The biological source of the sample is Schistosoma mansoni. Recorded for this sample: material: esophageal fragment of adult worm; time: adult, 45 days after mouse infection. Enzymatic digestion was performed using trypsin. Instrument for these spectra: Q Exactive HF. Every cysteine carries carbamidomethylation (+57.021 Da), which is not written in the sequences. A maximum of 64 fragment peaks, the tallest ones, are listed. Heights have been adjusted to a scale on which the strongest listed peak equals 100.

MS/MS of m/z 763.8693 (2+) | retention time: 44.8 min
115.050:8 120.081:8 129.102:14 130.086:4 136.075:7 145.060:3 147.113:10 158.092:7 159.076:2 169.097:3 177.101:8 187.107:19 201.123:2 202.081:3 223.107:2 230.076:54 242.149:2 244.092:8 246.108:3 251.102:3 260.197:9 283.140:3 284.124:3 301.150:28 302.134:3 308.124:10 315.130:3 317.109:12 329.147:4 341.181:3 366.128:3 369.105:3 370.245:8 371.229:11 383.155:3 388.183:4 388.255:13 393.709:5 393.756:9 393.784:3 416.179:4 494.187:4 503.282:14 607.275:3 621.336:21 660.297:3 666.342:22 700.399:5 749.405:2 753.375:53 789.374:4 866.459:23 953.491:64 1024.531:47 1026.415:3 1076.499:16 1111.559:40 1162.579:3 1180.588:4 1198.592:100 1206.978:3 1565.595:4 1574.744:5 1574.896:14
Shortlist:
1) GGDVSSASLSYDQLK, probability 99%
Formula: C64H103N17O26
Theoretical neutral mass: 1525.7260 Da
Precursor error: -1.3 ppm
Bond coverage: 13 of 14
Observed mass: 1525.724 Da
Peak labels: 147.113 [y1] | 260.197 [y2] | 388.255 [y3] | 503.282 [y4] | 666.342 [y5] | 753.375 [y6] | 866.459 [y7] | 953.491 [y8] | 1024.531 [y9] | 1111.559 [y10] | 1198.592 [y11] | 115.050 [b2] | 230.076 [b3] | 329.147 [b4] | 416.179 [b5] | 129.102 [y1-H2O] | 130.086 [y1-NH3] | 370.245 [y3-H2O] | 371.229 [y3-NH3] | 1180.588 [y11-H2O] | 202.081 [a3] | 301.150 [a4] | 388.183 [a5] | 159.076 [SA internal] | 169.097 [VS-H2O internal] | 187.107 [VS internal] | 201.123 [SL internal] | 223.107 [SY-CO internal] | 242.149 [QL internal] | 244.092 [DQ internal] | 246.108 [SSA internal] | 251.102 [SY internal] | 284.124 [DVS-H2O internal] | 302.134 [DVS internal] | 366.128 [SYD internal] | 494.187 [SYDQ internal] | 136.075 [immonium Y]